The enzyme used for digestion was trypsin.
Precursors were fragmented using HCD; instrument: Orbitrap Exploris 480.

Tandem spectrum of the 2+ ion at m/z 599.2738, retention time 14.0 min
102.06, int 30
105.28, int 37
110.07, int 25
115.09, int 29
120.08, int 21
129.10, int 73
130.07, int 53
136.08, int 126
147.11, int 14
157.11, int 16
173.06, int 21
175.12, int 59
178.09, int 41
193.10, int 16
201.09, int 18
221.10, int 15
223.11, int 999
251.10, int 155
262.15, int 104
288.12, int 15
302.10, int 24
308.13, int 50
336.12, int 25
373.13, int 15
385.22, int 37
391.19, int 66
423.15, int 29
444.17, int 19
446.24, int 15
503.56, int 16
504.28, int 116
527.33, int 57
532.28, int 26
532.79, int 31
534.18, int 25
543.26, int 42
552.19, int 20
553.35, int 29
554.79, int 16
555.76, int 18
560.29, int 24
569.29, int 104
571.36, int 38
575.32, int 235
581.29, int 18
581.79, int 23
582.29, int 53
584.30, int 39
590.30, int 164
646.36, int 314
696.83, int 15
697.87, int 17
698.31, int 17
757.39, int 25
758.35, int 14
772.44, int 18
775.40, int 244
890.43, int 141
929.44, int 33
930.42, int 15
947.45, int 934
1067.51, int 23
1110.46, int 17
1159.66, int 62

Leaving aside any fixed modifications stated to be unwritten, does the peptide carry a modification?
No, nothing to report.

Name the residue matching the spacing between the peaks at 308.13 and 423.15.
The two peaks differ by 115.02; this matches aspartate (D), residue mass 115.03.

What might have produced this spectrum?
SYGDEAALESR
Assignment confidence: secure

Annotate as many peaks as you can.
* 175.12 = y1
* 262.15 = y2
* 391.19 = y3
* 504.28 = y4
* 575.32 = y5
* 646.36 = y6
* 775.40 = y7
* 890.43 = y8
* 947.45 = y9
* 555.76 = y10²⁺
* 251.10 = b2
* 308.13 = b3
* 423.15 = b4
* 157.11 = y1-H2O
* 757.39 = y7-H2O
* 929.44 = y9-H2O
* 930.42 = y9-NH3
* 534.18 = b5-H2O
* 223.11 = a2
* 173.06 = GD internal
* 193.10 = YG-CO internal
* 201.09 = EA internal
* 221.10 = YG internal
* 302.10 = GDE internal
* 336.12 = YGD internal
* 102.06 = imm E
* 136.08 = imm Y

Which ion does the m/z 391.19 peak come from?
m/z 391.19: y3, the last 3 residues (ESR), charge 1+.